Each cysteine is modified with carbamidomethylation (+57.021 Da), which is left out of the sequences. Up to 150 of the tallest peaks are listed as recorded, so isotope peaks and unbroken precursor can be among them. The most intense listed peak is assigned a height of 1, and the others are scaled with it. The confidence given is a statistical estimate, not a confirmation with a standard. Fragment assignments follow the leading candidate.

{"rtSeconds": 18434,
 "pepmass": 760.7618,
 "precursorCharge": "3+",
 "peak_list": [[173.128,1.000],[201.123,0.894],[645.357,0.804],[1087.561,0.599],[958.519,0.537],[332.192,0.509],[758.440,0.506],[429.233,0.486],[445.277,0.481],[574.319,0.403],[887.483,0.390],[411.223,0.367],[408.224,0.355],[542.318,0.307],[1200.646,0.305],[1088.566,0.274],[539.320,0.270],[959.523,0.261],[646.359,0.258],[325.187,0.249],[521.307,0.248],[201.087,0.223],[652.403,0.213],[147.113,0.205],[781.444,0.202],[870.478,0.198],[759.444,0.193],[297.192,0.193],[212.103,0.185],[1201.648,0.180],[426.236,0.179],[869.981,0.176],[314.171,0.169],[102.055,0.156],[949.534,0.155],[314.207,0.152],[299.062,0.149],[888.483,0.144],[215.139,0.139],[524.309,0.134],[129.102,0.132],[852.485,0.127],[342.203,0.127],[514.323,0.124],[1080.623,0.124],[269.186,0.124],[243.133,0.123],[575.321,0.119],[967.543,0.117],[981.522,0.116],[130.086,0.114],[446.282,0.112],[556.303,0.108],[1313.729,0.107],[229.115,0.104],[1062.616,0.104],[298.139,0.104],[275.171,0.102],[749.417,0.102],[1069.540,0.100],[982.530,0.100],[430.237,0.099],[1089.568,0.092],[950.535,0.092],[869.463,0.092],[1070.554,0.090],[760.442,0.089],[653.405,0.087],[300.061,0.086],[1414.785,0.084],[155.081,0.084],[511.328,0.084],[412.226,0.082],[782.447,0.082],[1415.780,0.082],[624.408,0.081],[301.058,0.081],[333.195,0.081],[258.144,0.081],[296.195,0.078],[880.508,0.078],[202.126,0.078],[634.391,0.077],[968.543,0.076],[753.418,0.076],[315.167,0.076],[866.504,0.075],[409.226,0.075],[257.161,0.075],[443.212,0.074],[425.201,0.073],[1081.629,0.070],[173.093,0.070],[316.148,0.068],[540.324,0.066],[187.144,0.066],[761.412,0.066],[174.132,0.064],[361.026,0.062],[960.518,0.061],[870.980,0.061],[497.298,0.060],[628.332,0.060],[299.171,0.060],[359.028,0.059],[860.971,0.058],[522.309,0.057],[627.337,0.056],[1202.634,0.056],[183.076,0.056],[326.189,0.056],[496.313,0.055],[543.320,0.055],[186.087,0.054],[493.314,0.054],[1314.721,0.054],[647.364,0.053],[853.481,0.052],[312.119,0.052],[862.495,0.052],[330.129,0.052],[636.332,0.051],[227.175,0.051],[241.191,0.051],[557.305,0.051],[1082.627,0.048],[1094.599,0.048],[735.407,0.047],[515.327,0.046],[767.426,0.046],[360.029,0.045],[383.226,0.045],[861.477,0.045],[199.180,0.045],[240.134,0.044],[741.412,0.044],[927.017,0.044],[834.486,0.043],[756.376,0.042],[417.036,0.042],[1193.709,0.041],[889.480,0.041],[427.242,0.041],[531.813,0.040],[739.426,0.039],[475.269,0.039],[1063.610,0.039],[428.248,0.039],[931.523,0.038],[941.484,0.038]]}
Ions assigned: a(2) = 173.13 | b(2) = 201.12 | y(6) = 645.36 | y(10) = 1087.56 | y(9) = 958.52 | y(3) = 332.19 | y(7) = 758.44 | b(4) = 429.23 | y(4) = 445.28 | y(5) = 574.32 | y(8) = 887.48 | b(4)-H2O = 411.22 | b(5) = 542.32 | y(11) = 1200.65 | y(10) M+1 = 1088.57 | internal PGGLTL = 539.32 | y(9) M+1 = 959.52 | y(6) M+1 = 646.36 | internal LPGG = 325.19 | internal EA = 201.09 | y(1) = 147.11 | y(17)++ M+1 = 870.48 | y(7) M+1 = 759.44 | internal PGG = 212.10 | y(11) M+1 = 1201.65 | internal PGGLT = 426.24 | y(17)++ = 869.98 | internal IEA = 314.17 | imm E = 102.06 | b(10)-H2O = 949.53 | b(3) = 314.21 | y(8) M+1 = 888.48 | internal LT = 215.14 | b(5)-H2O = 524.31 | y(1)-H2O = 129.10 | internal LLD = 342.20 | a(5) = 514.32 | b(11) = 1080.62 | internal IE = 243.13 | y(5) M+1 = 575.32 | b(10) = 967.54 | y(1)-NH3 = 130.09 | y(4) M+1 = 446.28 | y(5)-H2O = 556.30 | y(12) = 1313.73 | b(11)-H2O = 1062.62 | y(2) = 275.17 | b(4) M+1 = 430.24 | y(10) M+2 = 1089.57 | b(10)-H2O M+1 = 950.54 | y(7) M+2 = 760.44 | y(13) = 1414.79 | internal PG = 155.08 | b(4)-H2O M+1 = 412.23 | y(13) M+1 = 1415.78 | y(3) M+1 = 333.20 | y(2)-NH3 = 258.14 | b(3)-H2O = 296.20 | b(2) M+1 = 202.13 | b(10) M+1 = 968.54 | b(8) = 753.42 | y(3)-NH3 = 315.17 | b(9) = 866.50 | y(2)-H2O = 257.16 | internal IEAE = 443.21 | b(11) M+1 = 1081.63 | internal EA-CO = 173.09 | internal PGGLTL M+1 = 540.32 | internal LT-CO = 187.14 | a(2) M+1 = 174.13 | y(9) M+2 = 960.52 | y(17)++ M+2 = 870.98 | y(6)-NH3 = 628.33 | internal LGQ = 299.17 | y(17)-H2O++ = 860.97 | internal EA-H2O = 183.08 | internal LPGG M+1 = 326.19 | b(5) M+1 = 543.32 | internal GQ = 186.09 | y(12) M+1 = 1314.72 | y(6) M+2 = 647.36 | internal EAE-H2O = 312.12 | internal EAE = 330.13 | internal LL = 227.18 | y(5)-H2O M+1 = 557.31 | b(11) M+2 = 1082.63 | b(8)-H2O = 735.41 | a(5) M+1 = 515.33 | y(17)-H2O++ M+1 = 861.48 | internal LL-CO = 199.18 | y(7)-NH3 = 741.41 | b(12) = 1193.71 | y(8) M+2 = 889.48 | internal PGGLT M+1 = 427.24 | b(11)-H2O M+1 = 1063.61
Peptide: SLLDLPGGLTLIEAELAELGQK (confidence 99%)
Molecular formula: C102H174N24O34
Calculated mass: 2279.2624 Da
Precursor error: +0.5 ppm
Explained intensity: 78%
Observed mass: 2279.264 Da

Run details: The sample was sourced from Homo sapiens. The sample: material: ejaculated spermatozoa. enzyme=trypsin. Fragmented by HCD.